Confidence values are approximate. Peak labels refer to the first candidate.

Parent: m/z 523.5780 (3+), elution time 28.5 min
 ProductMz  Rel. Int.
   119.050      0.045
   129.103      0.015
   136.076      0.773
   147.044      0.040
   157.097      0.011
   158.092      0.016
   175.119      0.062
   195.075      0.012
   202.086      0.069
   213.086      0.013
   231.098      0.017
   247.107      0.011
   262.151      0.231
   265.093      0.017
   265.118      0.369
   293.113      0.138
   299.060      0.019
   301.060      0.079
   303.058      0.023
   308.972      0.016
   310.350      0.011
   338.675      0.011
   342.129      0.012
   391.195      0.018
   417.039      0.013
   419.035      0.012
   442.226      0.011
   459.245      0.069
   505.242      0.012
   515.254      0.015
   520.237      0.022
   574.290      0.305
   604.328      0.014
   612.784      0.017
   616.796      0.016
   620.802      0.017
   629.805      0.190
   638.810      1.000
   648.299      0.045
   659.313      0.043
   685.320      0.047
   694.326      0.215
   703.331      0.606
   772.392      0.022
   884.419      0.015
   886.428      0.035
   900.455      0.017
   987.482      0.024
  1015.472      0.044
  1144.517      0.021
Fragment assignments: 175.119 y1+, 262.151 y2+, 391.195 y3+, 520.237 y4+, 338.675 y5++, 459.245 y7++, 574.290 y9++, 638.810 y10++, 703.331 y11++, 293.113 b2+, 158.092 y1-NH3+, 659.313 y5-NH3+, 772.392 y6-NH3+, 900.455 y7-NH3+, 515.254 y8-NH3++, 629.805 y10-H2O++, 694.326 y11-H2O++, 265.118 a2+, 213.086 int(ET-H2O), 231.098 int(ET), 136.076 immonium Y
Call: YEETEQLREQ[+0.9840]SR
Est. probability: 99%
Next best: none
Mods: deamidation on Q10 | Molecular formula: C64H101N19O27 | Backbone bonds with an ion: 9 of 11 | Source protein: EF-hand calcium-binding domain-containing protein 4A (CRACR2B, Q8N4Y2) | Position in protein: 215-226 | Protein's organism: Homo sapiens | Measured neutral mass: 1567.712 Da | Stretches of unproven order: T4-E5, Q6-L7

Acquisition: The sample analysed here came from Homo sapiens. Acquired with HCD fragmentation.